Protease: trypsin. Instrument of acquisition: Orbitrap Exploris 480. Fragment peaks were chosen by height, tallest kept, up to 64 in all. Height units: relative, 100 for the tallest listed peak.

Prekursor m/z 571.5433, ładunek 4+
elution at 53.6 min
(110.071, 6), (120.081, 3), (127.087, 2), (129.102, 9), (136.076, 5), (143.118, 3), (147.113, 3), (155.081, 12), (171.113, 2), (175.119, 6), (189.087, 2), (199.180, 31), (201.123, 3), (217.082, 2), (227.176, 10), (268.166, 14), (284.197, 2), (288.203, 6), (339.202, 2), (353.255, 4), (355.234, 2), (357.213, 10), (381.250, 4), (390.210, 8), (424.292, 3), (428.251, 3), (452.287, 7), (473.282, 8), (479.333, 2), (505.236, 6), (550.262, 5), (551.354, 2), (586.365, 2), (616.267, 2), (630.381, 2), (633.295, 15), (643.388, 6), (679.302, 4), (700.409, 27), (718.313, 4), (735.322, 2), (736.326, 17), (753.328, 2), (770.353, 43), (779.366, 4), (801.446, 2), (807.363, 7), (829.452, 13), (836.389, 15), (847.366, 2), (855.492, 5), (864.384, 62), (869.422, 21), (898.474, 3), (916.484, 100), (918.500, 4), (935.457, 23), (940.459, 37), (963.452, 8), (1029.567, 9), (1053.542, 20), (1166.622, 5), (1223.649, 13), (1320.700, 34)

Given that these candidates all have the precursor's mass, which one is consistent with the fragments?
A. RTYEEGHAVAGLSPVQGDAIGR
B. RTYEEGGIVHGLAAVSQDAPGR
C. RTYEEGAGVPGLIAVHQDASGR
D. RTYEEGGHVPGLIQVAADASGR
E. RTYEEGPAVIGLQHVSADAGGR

C (RTYEEGAGVPGLIAVHQDASGR). How many b and y ions match? 4 for A, 4 for B, 17 for C, 6 for D and 6 for E.

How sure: firm
Peaks accounted for:
  110.07 imm. H
  127.09 internal PG-CO
  136.08 imm. Y
  143.12 internal GL-CO
  155.08 internal PG
  171.11 internal GL
  175.12 y1
  268.17 internal PGL
  284.20 internal GLI
  355.23 internal GLIA
  381.25 internal PGLI
  390.21 y4
  452.29 internal PGLIA
  505.24 y5
  550.26 b4
  551.35 internal PGLIAV
  616.27 y6-NH3
  633.30 y6
  679.30 b5
  718.31 b6-H2O
  736.33 b6
  753.33 y7-NH3
  770.35 y7
  779.37 a7
  807.36 b7
  836.39 a8
  864.38 b8
  869.42 y8
  935.46 a9
  940.46 y9
  963.45 b9
  1053.54 y10
  1166.62 y11
  1223.65 y12
  1320.70 y13
Probably co-isolated: IISEGGIGAGLR, charge 2, m/z 571.83; its peaks: b2 227.18, y2 288.20, y5 473.28, y6 586.37, y7 643.39, y8 700.41, y9 829.45, y10 916.48, y11 1029.57